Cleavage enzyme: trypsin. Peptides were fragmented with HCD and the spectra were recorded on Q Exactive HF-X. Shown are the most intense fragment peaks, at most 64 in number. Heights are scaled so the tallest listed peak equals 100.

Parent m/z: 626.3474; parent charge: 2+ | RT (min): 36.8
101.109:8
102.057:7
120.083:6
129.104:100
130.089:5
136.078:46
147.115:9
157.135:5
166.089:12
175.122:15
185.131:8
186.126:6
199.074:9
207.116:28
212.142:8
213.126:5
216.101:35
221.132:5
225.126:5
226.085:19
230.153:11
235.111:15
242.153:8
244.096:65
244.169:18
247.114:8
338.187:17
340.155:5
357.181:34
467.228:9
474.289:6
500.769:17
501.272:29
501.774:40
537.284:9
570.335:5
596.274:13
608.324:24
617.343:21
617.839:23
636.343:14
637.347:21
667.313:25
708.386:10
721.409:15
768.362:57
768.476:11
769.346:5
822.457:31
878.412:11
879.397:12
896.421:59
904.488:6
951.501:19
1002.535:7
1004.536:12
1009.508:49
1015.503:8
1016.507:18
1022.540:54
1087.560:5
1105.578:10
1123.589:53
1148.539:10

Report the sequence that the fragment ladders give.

Given a precursor m/z of 626.3474 and a charge of 2+, the neutral mass equals 1250.680 Da.

We read the y series from the C-terminus, starting from water plus a proton (19.018):
y1 175.122: +156.104 = R
y? 537.284: +362.162 = unidentified residues
y? 608.324: +71.040 = A
y? 721.409: +113.085 = L/I
y? 822.457: +101.048 = T
y? 951.501: +129.044 = E
y? 1022.540: +71.039 = A
y? 1123.589: +101.049 = T
Last y -> MH+ (whole peptide): 128.10 = K

Putting the steps together: KTAETLA[gap 362.162]R. This is not a full sequence. L stands for leucine or isoleucine, which have the same mass.

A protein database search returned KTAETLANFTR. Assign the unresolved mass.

NFT weighs 362.159, for the gap of 362.162.
Whole peptide: calculated 1250.662 Da, measured 1250.680.

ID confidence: almost certain, 99%
Assigned peaks:
101.109  a1
102.057  immonium E
120.083  immonium F
175.122  y1
212.142  b2-18
213.126  b2-17
230.153  b2
537.284  y4
608.324  y5
617.343  prec-18^2
617.839  prec-17^2
721.409  y6
822.457  y7
951.501  y8
1004.536  y9-18
1022.540  y9
1105.578  y10-18
1123.589  y10